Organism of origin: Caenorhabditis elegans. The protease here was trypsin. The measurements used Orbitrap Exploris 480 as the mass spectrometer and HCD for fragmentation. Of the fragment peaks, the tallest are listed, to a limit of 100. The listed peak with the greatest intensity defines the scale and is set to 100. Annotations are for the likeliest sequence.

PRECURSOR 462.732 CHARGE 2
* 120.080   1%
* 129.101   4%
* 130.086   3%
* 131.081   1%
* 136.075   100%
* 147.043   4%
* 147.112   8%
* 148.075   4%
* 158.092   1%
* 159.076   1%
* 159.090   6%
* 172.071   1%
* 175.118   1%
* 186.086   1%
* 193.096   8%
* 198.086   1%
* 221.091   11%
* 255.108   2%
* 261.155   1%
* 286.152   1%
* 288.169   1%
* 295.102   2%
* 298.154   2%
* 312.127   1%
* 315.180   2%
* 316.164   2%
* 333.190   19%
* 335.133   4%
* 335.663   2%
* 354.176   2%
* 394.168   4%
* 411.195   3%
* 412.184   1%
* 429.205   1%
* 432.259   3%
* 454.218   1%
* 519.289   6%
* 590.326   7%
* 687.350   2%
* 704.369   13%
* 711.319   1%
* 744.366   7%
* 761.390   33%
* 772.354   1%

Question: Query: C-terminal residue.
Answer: K, that is, lysine.

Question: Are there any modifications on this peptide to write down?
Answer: No, none.

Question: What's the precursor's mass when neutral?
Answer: The expression (m/z − 1.00728) × 2 evaluates to 923.449 Da.

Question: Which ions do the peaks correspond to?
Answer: {"y1 +K": 147.11, "y2 +W": 333.19, "y3 +V": 432.26, "y4 +S": 519.29, "y5 +A": 590.33, "y6 +N": 704.37, "y7 +G": 761.39, "b2 +YG": 221.09, "b3 +N": 335.13, "y1-H2O": 129.10, "y1-NH3": 130.09, "y2-H2O": 315.18, "y2-NH3": 316.16, "y7-NH3": 744.37, "a2": 193.10, "p-NH3^2": 454.22, "int AS-CO": 131.08, "int NA-CO": 158.09, "int AS": 159.08, "int GN": 172.07, "int NA": 186.09, "int VW": 286.15, "imm Y": 136.08, "imm W": 159.09}

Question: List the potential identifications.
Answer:
#1 YGNASVWK (very strong)

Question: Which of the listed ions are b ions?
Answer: b2 and b3.

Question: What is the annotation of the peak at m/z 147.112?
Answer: That's y1 at m/z 147.112, in other words the last residue (K), charge 1+.

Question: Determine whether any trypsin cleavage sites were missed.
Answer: Count: 0.

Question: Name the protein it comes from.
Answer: Serine/threonine-protein phosphatase 4 catalytic subunit 1 (pph-4.1, Q9XW79), residues 159 to 166.